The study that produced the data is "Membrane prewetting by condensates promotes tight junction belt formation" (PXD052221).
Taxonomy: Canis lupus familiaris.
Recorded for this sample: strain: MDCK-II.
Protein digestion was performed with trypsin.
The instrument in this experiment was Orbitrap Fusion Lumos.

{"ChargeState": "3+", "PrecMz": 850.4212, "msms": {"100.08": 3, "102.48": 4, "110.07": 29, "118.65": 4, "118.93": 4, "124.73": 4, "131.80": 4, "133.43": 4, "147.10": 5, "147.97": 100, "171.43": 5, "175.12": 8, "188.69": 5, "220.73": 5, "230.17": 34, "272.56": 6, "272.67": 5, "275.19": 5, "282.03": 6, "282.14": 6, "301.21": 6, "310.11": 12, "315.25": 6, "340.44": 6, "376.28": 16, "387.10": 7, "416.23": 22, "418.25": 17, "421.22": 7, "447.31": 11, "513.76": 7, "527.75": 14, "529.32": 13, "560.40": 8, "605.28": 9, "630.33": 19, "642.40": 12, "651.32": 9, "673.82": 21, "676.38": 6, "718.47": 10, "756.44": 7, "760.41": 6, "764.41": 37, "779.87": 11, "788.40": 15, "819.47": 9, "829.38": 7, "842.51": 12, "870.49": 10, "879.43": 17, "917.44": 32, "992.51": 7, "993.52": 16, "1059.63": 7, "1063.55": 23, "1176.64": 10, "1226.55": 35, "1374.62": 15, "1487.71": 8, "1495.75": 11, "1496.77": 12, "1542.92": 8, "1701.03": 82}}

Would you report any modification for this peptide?
Yes. To be listed: a TMT 6/10/11-plex tag on the N-terminus.

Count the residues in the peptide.
A total of 22 residues.

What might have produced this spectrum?
1. (+229.16)-STPDGTEHGDFLALDLGGTNFR: 99%

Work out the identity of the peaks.
110.07 [imm H], 175.12 [y1], 230.17 [tag ion], 310.11 [int(HGD)], 418.25 [b2], 527.75 [b8^2+], 630.33 [b4], 651.32 [y6], 764.41 [y7], 788.40 [b6], 879.43 [y8], 917.44 [b7], 992.51 [y9], 1063.55 [y10], 1176.64 [y11], 1226.55 [b10], 1495.75 [y14]

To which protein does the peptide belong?
hexokinase (HK1, A0A8C0PYV8), residues 600 to 621.